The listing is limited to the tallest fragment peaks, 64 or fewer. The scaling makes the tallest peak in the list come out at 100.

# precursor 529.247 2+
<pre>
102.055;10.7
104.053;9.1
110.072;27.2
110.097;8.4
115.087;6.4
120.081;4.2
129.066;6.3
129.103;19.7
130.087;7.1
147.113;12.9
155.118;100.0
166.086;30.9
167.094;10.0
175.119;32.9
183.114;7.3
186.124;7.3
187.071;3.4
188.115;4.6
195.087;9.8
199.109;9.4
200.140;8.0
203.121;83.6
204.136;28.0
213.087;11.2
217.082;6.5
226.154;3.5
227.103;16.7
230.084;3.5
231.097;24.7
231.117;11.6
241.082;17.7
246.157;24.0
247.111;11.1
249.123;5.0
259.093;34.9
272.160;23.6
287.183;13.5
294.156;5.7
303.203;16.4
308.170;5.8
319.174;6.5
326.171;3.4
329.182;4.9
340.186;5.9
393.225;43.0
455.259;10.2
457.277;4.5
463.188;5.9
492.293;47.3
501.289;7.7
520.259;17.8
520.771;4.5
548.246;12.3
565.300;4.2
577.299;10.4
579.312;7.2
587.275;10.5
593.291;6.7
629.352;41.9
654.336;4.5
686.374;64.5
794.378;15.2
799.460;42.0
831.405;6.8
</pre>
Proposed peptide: PEIMPEDAR, low
Fragment ions: E immonium (102.055) | M immonium (104.053) | y1 (175.119) | a2 (199.109) | b2 (227.103) | y2 (246.157) | b3 (340.186) | y5 (587.275) | y7 (831.405)

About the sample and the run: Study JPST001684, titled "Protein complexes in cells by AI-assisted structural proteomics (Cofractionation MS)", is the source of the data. The origin of the sample is Bacillus subtilis subsp. subtilis str. 168. Protein digestion was performed with trypsin. Instrument: Q Exactive.